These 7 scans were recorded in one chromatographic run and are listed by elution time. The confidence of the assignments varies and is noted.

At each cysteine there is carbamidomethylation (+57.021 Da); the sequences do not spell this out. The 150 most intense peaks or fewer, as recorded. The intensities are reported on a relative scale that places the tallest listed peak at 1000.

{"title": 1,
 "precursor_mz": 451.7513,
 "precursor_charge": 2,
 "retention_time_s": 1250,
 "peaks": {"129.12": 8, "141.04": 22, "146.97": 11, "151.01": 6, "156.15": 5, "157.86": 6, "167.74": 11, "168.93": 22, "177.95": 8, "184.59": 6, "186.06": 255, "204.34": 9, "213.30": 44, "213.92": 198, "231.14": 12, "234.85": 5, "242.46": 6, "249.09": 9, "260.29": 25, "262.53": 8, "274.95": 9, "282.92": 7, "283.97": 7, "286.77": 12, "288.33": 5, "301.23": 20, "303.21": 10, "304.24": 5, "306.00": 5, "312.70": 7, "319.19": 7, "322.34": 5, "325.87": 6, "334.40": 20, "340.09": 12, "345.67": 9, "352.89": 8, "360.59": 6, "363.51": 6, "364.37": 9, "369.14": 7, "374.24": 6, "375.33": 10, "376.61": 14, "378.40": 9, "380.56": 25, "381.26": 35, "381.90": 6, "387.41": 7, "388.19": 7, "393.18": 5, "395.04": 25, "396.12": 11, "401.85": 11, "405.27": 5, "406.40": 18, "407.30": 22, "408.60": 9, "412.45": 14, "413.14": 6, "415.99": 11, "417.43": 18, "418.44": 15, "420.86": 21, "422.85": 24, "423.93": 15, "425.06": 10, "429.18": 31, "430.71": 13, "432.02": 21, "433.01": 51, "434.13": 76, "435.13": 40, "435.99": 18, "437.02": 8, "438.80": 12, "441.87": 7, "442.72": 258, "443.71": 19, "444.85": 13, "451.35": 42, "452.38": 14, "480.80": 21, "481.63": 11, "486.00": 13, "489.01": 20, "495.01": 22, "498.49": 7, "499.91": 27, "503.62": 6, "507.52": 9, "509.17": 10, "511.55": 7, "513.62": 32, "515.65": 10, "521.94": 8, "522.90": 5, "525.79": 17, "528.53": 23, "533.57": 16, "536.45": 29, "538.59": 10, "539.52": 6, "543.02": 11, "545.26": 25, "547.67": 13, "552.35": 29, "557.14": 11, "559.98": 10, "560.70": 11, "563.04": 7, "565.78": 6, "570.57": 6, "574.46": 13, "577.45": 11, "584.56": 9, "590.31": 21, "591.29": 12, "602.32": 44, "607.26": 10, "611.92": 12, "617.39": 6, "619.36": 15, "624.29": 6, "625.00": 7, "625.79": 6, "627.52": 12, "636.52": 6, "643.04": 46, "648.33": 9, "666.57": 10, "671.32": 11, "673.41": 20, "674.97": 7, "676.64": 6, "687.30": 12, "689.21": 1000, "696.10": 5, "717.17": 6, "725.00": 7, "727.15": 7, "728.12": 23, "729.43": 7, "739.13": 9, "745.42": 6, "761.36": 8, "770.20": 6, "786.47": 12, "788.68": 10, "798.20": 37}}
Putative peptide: NVSINDIK - 99%
Theoretical neutral mass: 901.4869 Da
Mass error: +1.3 ppm
From protein: Homoserine dehydrogenase (C8U37_10196, A0A2T5IR10)
Fragment matches: 186.06 a2; 213.92 b2; 260.29 y2; 301.23 b3; 442.72 precursor-H2O^2; 602.32 y5; 689.21 y6

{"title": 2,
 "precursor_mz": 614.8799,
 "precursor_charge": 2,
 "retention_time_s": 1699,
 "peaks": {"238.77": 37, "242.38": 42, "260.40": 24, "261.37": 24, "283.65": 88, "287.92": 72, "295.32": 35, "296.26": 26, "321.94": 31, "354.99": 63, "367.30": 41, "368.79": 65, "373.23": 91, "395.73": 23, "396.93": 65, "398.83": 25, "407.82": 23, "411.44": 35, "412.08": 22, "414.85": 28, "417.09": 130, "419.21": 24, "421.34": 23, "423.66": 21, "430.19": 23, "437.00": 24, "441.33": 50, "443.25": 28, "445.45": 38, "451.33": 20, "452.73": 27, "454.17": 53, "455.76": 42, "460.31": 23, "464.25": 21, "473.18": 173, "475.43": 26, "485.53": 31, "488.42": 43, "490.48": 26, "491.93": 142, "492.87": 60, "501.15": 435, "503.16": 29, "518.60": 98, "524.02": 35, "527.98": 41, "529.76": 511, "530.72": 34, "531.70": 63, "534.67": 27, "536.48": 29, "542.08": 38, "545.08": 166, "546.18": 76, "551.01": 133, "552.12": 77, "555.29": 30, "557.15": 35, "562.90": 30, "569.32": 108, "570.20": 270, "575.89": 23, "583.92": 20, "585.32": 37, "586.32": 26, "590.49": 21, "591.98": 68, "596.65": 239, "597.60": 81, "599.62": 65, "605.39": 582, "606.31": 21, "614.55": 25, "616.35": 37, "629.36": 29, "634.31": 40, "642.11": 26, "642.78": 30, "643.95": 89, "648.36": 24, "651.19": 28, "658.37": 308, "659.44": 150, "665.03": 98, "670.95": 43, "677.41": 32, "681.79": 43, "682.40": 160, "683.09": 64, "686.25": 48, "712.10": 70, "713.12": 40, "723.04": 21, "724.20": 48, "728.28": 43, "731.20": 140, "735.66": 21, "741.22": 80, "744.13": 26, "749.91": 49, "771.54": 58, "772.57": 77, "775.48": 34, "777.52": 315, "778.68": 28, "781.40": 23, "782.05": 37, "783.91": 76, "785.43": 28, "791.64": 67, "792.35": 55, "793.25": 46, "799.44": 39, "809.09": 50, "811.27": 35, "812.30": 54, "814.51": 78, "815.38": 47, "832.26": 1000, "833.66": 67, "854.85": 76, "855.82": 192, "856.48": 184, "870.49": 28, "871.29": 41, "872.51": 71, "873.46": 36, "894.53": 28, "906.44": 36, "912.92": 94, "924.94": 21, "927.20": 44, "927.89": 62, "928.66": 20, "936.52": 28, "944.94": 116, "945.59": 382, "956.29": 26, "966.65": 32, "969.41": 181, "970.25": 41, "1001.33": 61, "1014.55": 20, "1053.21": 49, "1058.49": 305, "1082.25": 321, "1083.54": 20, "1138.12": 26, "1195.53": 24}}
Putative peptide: AVLITDKDLIK - 99%
Theoretical neutral mass: 1227.7438 Da
Mass error: +1.1 ppm
From protein: Lactaldehyde reductase (C8U37_110110, A0A2T5IK45)
Fragment matches: 373.23 y3; 417.09 y7^2; 473.18 y8^2; 529.76 y9^2; 570.20 y10-H2O^2; 605.39 precursor-H2O^2; 731.20 y6; 741.22 b7; 832.26 y7; 856.48 b8; 945.59 y8; 969.41 b9; 970.25 b9+i; 1058.49 y9; 1082.25 b10

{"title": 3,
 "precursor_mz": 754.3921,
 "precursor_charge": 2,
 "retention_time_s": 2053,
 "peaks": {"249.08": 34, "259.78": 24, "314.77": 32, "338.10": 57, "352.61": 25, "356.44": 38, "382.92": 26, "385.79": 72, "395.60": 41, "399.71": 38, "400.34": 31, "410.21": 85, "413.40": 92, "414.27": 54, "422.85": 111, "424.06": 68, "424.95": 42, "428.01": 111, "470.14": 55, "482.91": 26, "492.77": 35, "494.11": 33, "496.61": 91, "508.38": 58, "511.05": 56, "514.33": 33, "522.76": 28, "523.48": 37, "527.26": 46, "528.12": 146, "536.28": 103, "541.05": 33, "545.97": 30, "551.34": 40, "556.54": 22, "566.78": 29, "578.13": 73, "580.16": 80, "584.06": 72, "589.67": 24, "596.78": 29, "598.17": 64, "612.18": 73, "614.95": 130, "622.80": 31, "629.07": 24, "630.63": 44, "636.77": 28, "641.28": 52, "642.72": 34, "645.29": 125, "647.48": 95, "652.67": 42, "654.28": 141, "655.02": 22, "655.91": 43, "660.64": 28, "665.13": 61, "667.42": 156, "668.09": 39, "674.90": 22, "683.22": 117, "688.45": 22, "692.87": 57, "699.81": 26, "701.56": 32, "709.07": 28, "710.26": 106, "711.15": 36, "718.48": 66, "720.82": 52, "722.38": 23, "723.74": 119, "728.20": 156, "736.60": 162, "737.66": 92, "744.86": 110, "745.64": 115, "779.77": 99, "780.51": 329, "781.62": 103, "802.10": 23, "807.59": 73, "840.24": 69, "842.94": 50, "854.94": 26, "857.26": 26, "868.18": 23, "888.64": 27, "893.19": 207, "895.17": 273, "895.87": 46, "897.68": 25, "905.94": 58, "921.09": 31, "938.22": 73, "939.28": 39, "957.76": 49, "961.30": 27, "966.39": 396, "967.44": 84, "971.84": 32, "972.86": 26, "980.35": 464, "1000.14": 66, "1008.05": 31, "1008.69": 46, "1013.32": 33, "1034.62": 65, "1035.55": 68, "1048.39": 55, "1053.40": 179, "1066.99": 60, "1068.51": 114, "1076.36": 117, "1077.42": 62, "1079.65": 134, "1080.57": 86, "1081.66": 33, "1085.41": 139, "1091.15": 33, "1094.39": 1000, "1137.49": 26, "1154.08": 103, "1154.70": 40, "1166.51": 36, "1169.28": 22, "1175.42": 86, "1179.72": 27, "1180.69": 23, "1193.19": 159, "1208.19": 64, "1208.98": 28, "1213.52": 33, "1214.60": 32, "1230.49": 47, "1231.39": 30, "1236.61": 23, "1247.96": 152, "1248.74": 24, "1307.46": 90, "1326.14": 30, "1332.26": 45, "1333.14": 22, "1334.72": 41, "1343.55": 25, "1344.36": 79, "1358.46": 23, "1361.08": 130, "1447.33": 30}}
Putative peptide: AENVNSLDELYIK - 99%
Theoretical neutral mass: 1506.7566 Da
Mass error: +8.7 ppm
From protein: Glutamyl-tRNA(Gln) amidotransferase subunit A (gatA, A0A2T5IMB0)
Fragment matches: 422.85 y3; 511.05 b5-NH3; 528.12 b5; 536.28 y4; 598.17 b6-NH3; 614.95 b6; 645.29 y11-H2O^2; 654.28 y11^2; 665.13 y5; 710.26 b7-H2O; 728.20 b7; 780.51 y6; 781.62 y6+i; 893.19 y7; 980.35 y8; 1076.36 y9-H2O; 1085.41 b10; 1094.39 y9; 1175.42 y10-H2O; 1230.49 b11-H2O; 1307.46 y11; 1343.55 b12-H2O

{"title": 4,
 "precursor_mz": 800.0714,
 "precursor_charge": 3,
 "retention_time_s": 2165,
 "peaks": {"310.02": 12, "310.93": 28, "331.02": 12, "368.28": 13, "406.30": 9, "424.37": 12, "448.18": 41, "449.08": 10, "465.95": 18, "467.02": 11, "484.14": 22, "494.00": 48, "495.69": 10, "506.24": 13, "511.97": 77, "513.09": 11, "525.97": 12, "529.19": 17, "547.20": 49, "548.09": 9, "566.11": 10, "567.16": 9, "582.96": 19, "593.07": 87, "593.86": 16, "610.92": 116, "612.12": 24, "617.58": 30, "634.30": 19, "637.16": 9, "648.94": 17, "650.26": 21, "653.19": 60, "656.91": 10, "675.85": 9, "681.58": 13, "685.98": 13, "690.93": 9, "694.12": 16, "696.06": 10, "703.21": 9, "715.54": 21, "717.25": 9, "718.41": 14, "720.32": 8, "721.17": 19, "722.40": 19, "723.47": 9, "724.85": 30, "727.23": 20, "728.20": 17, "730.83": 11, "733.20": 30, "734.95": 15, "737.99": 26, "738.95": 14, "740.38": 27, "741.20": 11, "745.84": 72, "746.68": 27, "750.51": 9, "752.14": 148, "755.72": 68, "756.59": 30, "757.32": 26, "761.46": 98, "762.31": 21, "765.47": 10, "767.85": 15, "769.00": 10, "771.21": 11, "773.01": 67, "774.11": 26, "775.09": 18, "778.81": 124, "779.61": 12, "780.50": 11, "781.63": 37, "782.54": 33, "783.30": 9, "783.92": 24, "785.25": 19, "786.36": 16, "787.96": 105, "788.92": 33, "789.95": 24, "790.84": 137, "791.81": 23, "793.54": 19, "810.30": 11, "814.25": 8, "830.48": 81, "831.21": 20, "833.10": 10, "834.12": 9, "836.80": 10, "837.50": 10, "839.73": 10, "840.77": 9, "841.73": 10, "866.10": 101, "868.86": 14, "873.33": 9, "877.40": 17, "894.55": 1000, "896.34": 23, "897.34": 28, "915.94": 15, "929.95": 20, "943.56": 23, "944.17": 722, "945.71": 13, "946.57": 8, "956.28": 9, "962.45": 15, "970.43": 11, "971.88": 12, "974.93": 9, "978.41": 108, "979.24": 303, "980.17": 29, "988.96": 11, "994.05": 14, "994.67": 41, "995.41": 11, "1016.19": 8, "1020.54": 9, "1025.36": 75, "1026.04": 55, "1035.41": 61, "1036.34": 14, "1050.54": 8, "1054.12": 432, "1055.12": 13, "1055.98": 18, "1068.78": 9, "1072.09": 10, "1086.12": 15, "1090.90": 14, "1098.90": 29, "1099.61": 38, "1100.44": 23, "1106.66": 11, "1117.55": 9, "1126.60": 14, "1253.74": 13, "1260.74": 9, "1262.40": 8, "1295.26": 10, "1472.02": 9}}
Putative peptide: SGM[Oxidation]GYVGAANLQELRDNAQFIK - 99%
Theoretical neutral mass: 2397.1747 Da
Mass error: +7.4 ppm
From protein: Inosine-5'-monophosphate dehydrogenase (guaB, A0A2T5IIF9)
Fragment matches: 593.07 b6-H2O; 617.58 y10^2; 650.26 b7-H2O; 737.99 y12^2; 752.14 y20^3; 830.48 y14^2; 866.10 y15^2; 894.55 y16^2; 944.17 y17^2; 1054.12 y19^2

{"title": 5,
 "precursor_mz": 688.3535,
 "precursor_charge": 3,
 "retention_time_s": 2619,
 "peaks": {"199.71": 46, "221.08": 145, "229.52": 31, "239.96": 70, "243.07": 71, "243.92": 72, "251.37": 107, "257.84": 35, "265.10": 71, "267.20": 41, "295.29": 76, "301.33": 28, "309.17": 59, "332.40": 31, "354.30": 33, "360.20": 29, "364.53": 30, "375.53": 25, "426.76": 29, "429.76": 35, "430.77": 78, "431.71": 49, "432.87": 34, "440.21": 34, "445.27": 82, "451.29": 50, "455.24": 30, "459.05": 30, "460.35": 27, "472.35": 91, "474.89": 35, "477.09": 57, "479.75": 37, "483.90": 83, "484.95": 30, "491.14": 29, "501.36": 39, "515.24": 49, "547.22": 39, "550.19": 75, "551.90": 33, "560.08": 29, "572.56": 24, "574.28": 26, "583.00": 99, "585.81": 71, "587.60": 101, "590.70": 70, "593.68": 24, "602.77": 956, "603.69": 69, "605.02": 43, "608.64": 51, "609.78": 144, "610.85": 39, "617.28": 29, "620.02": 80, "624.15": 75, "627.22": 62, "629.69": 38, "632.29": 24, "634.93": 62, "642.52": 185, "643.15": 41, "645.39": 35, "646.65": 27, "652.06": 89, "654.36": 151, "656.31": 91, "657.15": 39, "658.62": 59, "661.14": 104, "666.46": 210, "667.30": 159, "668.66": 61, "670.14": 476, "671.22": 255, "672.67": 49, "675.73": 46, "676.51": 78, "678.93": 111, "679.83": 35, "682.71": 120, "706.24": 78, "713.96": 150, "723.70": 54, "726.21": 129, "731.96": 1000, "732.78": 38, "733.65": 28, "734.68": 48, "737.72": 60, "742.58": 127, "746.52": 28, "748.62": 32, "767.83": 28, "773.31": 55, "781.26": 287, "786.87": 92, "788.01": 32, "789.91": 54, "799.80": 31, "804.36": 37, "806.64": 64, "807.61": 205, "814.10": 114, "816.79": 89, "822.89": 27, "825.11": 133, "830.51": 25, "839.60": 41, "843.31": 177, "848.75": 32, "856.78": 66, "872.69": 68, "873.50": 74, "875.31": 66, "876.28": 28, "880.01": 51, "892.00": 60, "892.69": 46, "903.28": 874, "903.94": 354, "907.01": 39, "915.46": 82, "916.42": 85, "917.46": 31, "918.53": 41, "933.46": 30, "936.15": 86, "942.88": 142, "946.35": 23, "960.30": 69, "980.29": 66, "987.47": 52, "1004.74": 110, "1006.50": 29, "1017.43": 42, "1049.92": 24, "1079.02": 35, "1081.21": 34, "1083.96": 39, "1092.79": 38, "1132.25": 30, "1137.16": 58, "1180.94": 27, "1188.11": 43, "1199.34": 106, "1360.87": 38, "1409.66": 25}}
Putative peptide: EQPFVMLPNGIDLDRYR - 80%
Fragment matches: 609.78 y4; 610.85 y4+i; 682.71 precursor-H2O^3; 731.96 y12^2; 903.28 y15^2; 942.88 b8

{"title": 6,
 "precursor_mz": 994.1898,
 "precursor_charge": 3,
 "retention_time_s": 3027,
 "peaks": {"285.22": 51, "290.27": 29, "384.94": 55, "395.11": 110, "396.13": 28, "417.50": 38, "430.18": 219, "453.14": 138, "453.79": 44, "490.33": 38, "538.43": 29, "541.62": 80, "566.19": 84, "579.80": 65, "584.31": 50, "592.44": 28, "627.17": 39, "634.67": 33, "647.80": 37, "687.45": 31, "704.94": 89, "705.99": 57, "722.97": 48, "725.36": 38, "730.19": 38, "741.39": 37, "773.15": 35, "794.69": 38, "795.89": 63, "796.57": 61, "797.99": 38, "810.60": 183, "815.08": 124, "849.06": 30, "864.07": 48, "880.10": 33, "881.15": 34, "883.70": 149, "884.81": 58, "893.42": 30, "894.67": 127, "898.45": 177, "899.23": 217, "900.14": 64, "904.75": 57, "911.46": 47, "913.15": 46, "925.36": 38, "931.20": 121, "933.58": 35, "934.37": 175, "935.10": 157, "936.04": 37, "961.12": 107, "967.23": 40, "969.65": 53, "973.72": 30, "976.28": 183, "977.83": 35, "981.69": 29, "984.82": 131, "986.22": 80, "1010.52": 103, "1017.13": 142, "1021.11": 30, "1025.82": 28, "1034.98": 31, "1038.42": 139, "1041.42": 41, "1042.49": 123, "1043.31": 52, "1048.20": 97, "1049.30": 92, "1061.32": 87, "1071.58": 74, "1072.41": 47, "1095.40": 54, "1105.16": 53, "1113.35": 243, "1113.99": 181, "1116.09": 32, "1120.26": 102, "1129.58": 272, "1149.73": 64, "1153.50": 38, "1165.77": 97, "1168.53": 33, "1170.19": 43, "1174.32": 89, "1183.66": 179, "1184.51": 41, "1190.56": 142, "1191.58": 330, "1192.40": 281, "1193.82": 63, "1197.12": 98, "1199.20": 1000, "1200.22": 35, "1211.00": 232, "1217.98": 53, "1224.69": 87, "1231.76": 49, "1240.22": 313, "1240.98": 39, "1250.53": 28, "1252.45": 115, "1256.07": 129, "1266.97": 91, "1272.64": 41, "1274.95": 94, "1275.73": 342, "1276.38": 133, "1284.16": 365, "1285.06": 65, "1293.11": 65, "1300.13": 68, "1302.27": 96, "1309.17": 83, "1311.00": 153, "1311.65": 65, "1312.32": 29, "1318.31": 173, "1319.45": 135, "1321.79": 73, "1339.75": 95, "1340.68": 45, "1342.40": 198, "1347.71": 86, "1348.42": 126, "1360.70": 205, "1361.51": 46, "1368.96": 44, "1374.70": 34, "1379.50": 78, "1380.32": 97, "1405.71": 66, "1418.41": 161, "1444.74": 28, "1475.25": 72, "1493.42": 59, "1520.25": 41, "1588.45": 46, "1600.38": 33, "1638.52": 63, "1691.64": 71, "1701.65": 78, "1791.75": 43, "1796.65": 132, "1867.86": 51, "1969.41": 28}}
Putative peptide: M[Oxidation]VVLTYPNNPTGATYTQAEVEALAAVIK - 90% / QGVQGISDLITAPGYVNLDFADVKTVMK at M+1 - 5%
Theoretical neutral mass: 2979.5263 Da
Mass error: +7.1 ppm
From protein: Aminotransferase (C8U37_1308, A0A2T5I8U2)
Fragment matches, taking the likeliest candidate: 430.18 y4; 934.37 b8 or b17^2; 961.12 b18-H2O^2; 1042.49 y10; 1043.31 y10+i; 1113.35 y11; 1129.58 y22^2; 1211.00 y23^2; 1240.22 b23^2; 1266.97 b24-H2O^2; 1275.73 b24^2; 1309.17 y25-H2O^2; 1311.65 b25^2; 1318.31 y25^2; 1374.70 b13; 1867.86 b17

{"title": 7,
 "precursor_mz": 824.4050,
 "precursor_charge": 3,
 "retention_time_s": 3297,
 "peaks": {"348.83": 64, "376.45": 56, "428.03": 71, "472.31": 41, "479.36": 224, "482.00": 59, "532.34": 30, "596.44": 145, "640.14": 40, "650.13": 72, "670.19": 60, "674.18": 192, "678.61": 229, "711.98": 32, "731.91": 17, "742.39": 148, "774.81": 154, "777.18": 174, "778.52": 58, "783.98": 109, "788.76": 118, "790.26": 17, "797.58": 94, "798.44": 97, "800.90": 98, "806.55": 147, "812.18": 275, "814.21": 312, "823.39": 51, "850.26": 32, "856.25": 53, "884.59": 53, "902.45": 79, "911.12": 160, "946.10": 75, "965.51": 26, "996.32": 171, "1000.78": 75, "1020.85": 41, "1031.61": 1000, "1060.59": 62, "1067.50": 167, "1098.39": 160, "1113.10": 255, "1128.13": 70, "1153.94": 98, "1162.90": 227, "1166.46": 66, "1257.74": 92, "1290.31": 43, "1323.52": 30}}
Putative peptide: YGIPTAAYETFEDYEAAVAYVK - 90%
Theoretical neutral mass: 2470.1580 Da
Mass error: +14.2 ppm
From protein: Phosphoribosylamine--glycine ligase (purD, A0A2T5IIJ8)
Fragment matches: 532.34 b5; 674.18 b7; 902.45 b16-H2O^2; 996.32 b18^2 or y9-NH3; 1020.85 y18^2; 1031.61 b19^2; 1060.59 y19-H2O^2; 1067.50 b10; 1162.90 b21^2; 1257.74 y11

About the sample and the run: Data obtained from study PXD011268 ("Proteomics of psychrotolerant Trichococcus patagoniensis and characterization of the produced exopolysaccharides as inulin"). The material is from Trichococcus patagoniensis. Sample conditions: strain: DSM 18806T; material: cells; treatment: growth at 30 °C; extract: French press lysate, in-gel tryptic digest; fraction: gel slice b. Enzymatic digestion was performed using trypsin. Acquisition: CID on LTQ Orbitrap. Fragments were measured at unit resolution, so match them within 0.5 m/z.